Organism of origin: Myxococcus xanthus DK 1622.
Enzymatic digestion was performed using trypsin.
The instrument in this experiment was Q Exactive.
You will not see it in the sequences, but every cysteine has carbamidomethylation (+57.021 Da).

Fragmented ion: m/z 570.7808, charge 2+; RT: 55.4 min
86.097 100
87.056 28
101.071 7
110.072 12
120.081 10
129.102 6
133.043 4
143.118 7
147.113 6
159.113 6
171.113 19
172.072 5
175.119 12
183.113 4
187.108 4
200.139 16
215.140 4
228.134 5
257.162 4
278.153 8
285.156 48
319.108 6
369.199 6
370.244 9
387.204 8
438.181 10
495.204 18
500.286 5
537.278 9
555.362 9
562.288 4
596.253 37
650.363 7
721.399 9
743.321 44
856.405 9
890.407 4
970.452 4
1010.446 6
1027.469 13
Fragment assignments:
147.113: y1 +K
278.153: y2 +M
438.181: y3 +C
495.204: y4 +G
596.253: y5 +T
743.321: y6 +F
856.405: y7 +L
970.452: y8 +N
1027.469: y9 +G
171.113: b2 +LG
285.156: b3 +N
129.102: y1-18
1010.446: y9-17
143.118: a2
257.162: a3
172.072: internal GN
200.139: internal NL-28
228.134: internal NL
319.108: internal TGC
86.097: Imm-L/I
87.056: Imm-N
120.081: Imm-F
133.043: Imm-C(cam)
Potential peptides: {"LGNLFTGCMK": "99%"}
Mods: only the fixed ones
Calculated monoisotopic mass: 1139.5467 Da
Precursor error: +0.3 ppm
Bond coverage: 9 of 9
From protein: Phosphoenolpyruvate carboxykinase [GTP] (pckG, Q1DCV2)
Order not fixed by the main ion series: none
Likely also present: QNPHGEAGVVAIFSQR, 3+, precursor 570.63. Ions: y1 175.119, y4 537.278, y5 650.363, y6 721.399, b9 890.407